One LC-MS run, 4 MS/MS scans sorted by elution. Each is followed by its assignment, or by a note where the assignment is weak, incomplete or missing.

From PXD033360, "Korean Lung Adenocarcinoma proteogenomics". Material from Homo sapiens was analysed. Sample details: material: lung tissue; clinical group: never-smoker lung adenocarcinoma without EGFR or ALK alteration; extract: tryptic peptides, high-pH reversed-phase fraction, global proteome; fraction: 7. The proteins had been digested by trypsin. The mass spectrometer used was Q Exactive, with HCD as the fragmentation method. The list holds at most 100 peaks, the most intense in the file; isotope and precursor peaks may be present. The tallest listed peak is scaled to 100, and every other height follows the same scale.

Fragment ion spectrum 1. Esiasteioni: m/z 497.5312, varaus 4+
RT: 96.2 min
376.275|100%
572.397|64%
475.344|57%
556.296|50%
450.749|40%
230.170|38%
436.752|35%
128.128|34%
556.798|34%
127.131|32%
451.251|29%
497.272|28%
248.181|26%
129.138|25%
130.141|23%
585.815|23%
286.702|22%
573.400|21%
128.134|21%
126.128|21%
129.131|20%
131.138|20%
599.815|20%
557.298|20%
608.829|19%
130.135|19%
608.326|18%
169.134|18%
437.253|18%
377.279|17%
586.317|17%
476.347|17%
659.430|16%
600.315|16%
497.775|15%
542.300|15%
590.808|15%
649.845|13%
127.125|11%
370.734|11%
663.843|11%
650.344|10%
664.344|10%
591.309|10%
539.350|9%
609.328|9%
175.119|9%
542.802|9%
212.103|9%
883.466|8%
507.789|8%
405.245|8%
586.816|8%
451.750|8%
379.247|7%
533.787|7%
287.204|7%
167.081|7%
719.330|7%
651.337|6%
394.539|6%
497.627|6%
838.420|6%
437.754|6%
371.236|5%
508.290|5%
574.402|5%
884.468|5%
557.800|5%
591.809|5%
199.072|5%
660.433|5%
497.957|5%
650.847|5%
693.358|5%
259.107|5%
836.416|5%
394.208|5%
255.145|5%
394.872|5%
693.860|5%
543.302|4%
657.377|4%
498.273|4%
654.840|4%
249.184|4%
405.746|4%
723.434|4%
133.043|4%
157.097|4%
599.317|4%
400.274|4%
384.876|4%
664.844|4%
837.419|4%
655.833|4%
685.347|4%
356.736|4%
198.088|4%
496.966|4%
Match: (tmt)-GLRPSC(cam)PNSQSPVK(tmt) selected as M+2, very high, 99%
PTMs: a TMT 6/10/11-plex tag on the N-terminus, carbamidomethylation on C6 and a TMT 6/10/11-plex tag on K14
Elemental formula: C79[13C]8H147N23[15N]2O25S
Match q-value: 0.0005
Peak assignments:
376.28  y1
475.34  y2
572.40  y3
286.70  y3^2+
659.43  y4
400.27  b2
370.73  b5^2+
450.75  b6^2+
556.30  b8^2+
599.82  b9^2+
663.84  b10^2+
539.35  b3-NH3
723.43  b5-NH3
883.47  b6-NH3
590.81  b9-H2O^2+
654.84  b10-H2O^2+
212.10  internal-PN
133.04  imm C(cam)
230.17  whole tag
126.13  reporter
127.13  reporter
127.13  reporter
128.13  reporter
128.13  reporter
129.13  reporter
129.14  reporter
130.14  reporter
130.14  reporter
131.14  reporter
287.20  y3^2+ iso1
371.24  b5^2+ iso1
377.28  y1 iso1
451.25  b6^2+ iso1
451.75  b6^2+ iso2
476.35  y2 iso1
556.80  b8^2+ iso1
557.30  b8^2+ iso2
557.80  b8^2+ iso3
573.40  y3 iso1
574.40  y3 iso2
591.31  b9-H2O^2+ iso1
591.81  b9-H2O^2+ iso2
600.32  b9^2+ iso1
660.43  y4 iso1
664.34  b10^2+ iso1
664.84  b10^2+ iso2
884.47  b6-NH3 iso1

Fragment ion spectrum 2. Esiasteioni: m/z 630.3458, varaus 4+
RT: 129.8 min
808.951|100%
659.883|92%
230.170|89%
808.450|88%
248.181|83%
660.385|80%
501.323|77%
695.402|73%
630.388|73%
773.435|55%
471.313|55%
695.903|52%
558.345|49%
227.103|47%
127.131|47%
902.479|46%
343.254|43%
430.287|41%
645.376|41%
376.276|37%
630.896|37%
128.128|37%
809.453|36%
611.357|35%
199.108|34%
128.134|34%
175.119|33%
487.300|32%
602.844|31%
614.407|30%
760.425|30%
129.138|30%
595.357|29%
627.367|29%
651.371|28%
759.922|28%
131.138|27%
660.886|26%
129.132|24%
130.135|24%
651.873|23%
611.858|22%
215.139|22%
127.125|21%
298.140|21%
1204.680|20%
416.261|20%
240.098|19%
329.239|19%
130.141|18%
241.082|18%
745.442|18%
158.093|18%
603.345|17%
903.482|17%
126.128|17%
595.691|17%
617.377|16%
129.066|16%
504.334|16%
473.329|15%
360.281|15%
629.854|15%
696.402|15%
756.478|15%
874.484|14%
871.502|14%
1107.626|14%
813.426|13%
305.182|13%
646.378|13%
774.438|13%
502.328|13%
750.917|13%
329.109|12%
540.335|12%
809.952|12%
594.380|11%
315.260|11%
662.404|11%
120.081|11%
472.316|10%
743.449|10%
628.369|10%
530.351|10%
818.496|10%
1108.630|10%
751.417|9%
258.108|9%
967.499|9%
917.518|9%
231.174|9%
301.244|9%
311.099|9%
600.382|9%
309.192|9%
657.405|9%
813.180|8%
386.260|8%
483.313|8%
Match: (tmt)-LQSSQEPEAPPPRDVALLQGR selected as M+1, very high, 99%
PTMs: a TMT 6/10/11-plex tag on the N-terminus
Elemental formula: C106[13C]4H182N31[15N]O35
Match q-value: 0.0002
Peak assignments:
175.12  y1
657.41  y6
756.48  y7
871.50  y8
611.36  y11^2+
659.88  y12^2+
695.40  y13^2+
759.92  y14^2+
808.45  y15^2+
343.25  b1
471.31  b2
558.35  b3
645.38  b4
773.44  b5
902.48  b6
158.09  y1-NH3
1107.63  y10-NH3
1204.68  y11-NH3
602.84  y11-NH3^2+
651.37  y12-NH3^2+
750.92  y14-H2O^2+
540.34  b3-H2O
627.37  b4-H2O
315.26  a1
530.35  a3
617.38  a4
745.44  a5
874.48  a6
199.11  internal-EP-CO
227.10  internal-EP
240.10  internal-QE-H2O
258.11  internal-QE
298.14  internal-PEA
230.17  whole tag
126.13  reporter
127.13  reporter
127.13  reporter
128.13  reporter
128.13  reporter
129.13  reporter
129.14  reporter
130.14  reporter
130.14  reporter
131.14  reporter
231.17  whole tag iso1
472.32  b2 iso1
603.35  y11-NH3^2+ iso1
611.86  y11^2+ iso1
628.37  b4-H2O iso1
646.38  b4 iso1
651.87  y12-NH3^2+ iso1
660.39  y12^2+ iso1
660.89  y12^2+ iso2
695.90  y13^2+ iso1
696.40  y13^2+ iso2
751.42  y14-H2O^2+ iso1
760.43  y14^2+ iso1
774.44  b5 iso1
808.95  y15^2+ iso1
809.45  y15^2+ iso2
809.95  y15^2+ iso3
903.48  b6 iso1
1108.63  y10-NH3 iso1

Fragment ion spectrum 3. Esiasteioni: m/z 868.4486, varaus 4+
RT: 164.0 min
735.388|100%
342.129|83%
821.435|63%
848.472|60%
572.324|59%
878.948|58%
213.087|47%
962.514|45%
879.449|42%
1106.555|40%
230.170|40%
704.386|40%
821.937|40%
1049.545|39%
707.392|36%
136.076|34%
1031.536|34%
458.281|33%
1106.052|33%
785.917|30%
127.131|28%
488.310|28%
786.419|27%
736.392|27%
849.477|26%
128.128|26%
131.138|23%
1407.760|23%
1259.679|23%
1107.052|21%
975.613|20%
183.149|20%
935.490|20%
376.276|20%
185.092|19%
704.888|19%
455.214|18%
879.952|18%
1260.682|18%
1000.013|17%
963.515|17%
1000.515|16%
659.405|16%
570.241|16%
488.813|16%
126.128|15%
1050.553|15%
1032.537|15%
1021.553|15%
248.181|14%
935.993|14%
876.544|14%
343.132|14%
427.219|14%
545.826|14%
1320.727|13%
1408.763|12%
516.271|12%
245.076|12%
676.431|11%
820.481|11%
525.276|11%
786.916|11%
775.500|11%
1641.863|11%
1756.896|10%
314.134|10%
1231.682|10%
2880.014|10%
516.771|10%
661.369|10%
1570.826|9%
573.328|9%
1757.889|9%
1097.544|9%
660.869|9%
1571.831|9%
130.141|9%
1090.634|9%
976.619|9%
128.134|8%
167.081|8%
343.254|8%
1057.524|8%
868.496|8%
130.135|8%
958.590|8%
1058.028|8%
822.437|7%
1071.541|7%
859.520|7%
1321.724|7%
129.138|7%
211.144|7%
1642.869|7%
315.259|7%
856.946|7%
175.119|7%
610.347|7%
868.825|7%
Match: (tmt)-LDNYLNSPLPDEIDAYSTEDVTVSGRK(tmt) selected as M+1, very high, 99%
PTMs: a TMT 6/10/11-plex tag on the N-terminus and a TMT 6/10/11-plex tag on K27
Elemental formula: C146[13C]8H243N35[15N]2O53
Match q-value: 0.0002
Peak assignments:
376.28  y1
676.43  y4
775.50  y5
876.54  y6
975.61  y7
488.31  y7^2+
1090.63  y8
545.83  y8^2+
610.35  y9^2+
1320.73  y10
660.87  y10^2+
1407.76  y11
704.39  y11^2+
1570.83  y12
785.92  y12^2+
1641.86  y13
821.44  y13^2+
1756.90  y14
878.95  y14^2+
935.49  y15^2+
1000.01  y16^2+
1057.52  y17^2+
1106.05  y18^2+
343.25  b1
458.28  b2
572.32  b3
735.39  b4
848.47  b5
962.51  b6
1049.55  b7
1259.68  b9
659.41  y4-NH3
859.52  y6-NH3
958.59  y7-NH3
1097.54  y18-NH3^2+
1031.54  b7-H2O
315.26  a1
707.39  a4
820.48  a5
1021.55  a7
1231.68  a9
167.08  internal-SP-H2O
183.15  internal-PL-CO
185.09  internal-SP
211.14  internal-PL
213.09  internal-PD
245.08  internal-DE
342.13  internal-PDE
455.21  internal-LPDE
570.24  internal-PDEID
136.08  imm Y
230.17  whole tag
126.13  reporter
127.13  reporter
128.13  reporter
128.13  reporter
129.14  reporter
130.14  reporter
130.14  reporter
131.14  reporter
343.13  internal-PDE iso1
488.81  y7^2+ iso1
573.33  b3 iso1
661.37  y10^2+ iso1
704.89  y11^2+ iso1
736.39  b4 iso1
786.42  y12^2+ iso1
786.92  y12^2+ iso2
821.94  y13^2+ iso1
822.44  y13^2+ iso2
849.48  b5 iso1
879.45  y14^2+ iso1
879.95  y14^2+ iso2
935.99  y15^2+ iso1
963.52  b6 iso1
976.62  y7 iso1
1000.52  y16^2+ iso1
1032.54  b7-H2O iso1
1050.55  b7 iso1
1058.03  y17^2+ iso1
1106.56  y18^2+ iso1
1107.05  y18^2+ iso2
1260.68  b9 iso1
1321.72  y10 iso1
1408.76  y11 iso1
1571.83  y12 iso1
1642.87  y13 iso1
1757.89  y14 iso1

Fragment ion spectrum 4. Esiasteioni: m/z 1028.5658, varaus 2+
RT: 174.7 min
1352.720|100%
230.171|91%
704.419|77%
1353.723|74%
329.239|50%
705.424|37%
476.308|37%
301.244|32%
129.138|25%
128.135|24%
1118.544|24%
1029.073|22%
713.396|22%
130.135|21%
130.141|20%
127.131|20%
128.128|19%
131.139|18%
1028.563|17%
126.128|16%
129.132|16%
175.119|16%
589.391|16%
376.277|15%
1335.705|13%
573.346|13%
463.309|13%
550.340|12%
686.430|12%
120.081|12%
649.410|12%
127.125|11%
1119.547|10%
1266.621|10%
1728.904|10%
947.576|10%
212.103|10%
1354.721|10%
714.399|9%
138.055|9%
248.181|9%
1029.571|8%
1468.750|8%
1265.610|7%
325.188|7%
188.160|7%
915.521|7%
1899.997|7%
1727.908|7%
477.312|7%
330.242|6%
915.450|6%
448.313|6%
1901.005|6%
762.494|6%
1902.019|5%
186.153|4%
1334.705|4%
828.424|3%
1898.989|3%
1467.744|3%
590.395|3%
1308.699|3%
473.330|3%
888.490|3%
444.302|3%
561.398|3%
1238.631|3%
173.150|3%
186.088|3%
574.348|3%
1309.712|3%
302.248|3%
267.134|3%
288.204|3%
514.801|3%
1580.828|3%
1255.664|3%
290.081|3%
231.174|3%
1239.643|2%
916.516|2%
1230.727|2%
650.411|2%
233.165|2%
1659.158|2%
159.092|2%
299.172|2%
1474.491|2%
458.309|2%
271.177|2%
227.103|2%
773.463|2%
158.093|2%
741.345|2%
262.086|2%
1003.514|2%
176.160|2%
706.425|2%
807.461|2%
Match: (tmt)-VFLDPNILSDD(-h2o)GTVALR, moderate, 80%
Peak assignments:
175.12  y1
288.20  y2
458.31  y4
713.40  y7
828.42  y8
915.45  y9
1255.66  y12
1352.72  y13
1467.74  y14
1580.83  y15
1727.91  y16
329.24  b1
476.31  b2
589.39  b3
704.42  b4
915.52  b6
158.09  y1-NH3
271.18  y2-NH3
1238.63  y12-NH3
1334.71  y13-H2O
1335.71  y13-NH3
301.24  a1
448.31  a2
561.40  a3
1028.56  parent^2+
212.10  internal-PN
325.19  internal-PNI
120.08  imm F
230.17  whole tag
126.13  reporter
127.13  reporter
127.13  reporter
128.13  reporter
128.14  reporter
129.13  reporter
129.14  reporter
130.14  reporter
130.14  reporter
131.14  reporter
231.17  whole tag iso1
302.25  a1 iso1
330.24  b1 iso1
477.31  b2 iso1
590.40  b3 iso1
705.42  b4 iso1
706.43  b4 iso2
714.40  y7 iso1
916.52  b6 iso1
1029.07  parent^2+ iso1
1029.57  parent^2+ iso2
1239.64  y12-NH3 iso1
1353.72  y13 iso1
1354.72  y13 iso2
1728.90  y16 iso1